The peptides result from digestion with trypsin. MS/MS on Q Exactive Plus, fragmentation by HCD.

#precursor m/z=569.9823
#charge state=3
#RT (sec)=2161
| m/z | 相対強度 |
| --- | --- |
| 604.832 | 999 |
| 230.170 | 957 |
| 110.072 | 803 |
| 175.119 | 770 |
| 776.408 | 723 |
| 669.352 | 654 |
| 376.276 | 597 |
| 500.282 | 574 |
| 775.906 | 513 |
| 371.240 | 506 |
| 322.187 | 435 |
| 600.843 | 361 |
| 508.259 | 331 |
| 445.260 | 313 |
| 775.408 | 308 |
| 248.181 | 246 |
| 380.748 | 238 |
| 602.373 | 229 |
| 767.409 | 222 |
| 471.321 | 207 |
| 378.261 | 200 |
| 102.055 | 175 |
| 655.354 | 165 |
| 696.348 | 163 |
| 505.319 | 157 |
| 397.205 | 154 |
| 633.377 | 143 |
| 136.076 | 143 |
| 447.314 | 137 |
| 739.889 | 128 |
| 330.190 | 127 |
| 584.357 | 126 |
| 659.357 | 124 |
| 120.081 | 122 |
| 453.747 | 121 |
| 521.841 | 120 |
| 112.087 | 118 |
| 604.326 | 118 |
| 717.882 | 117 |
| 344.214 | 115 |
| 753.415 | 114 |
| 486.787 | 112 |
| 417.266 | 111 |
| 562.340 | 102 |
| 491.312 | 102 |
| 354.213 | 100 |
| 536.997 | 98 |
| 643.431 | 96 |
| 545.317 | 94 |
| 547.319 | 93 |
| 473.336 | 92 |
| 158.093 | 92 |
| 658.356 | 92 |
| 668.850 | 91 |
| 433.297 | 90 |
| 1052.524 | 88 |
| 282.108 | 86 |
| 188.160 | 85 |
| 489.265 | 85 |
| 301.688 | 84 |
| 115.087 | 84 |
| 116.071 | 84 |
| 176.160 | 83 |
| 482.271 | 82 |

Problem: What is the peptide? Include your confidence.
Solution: [TMT6plex]-YDVEK[TMT6plex]DEPVR [0.99]

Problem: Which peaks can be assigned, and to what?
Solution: 102.055 -> immonium E, 112.087 -> immonium R-NH3, 136.076 -> immonium Y, 158.093 -> y1-NH3, 175.119 -> y1, 230.170 -> intact tag, 354.213 -> y3-NH3, 371.240 -> y3, 482.271 -> y4-H2O, 486.787 -> y6^2, 500.282 -> y4, 508.259 -> b2, 547.319 -> b5^2, 600.843 -> y8^2, 604.832 -> b6^2, 658.356 -> y9^2, 669.352 -> b7^2, 717.882 -> b8^2, 767.409 -> b9^2

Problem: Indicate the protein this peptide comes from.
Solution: Long-chain fatty acid transport protein 2 (Slc27a2, O35488), residues 399 to 408.

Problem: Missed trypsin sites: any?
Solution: Total missed: 1 (after K5).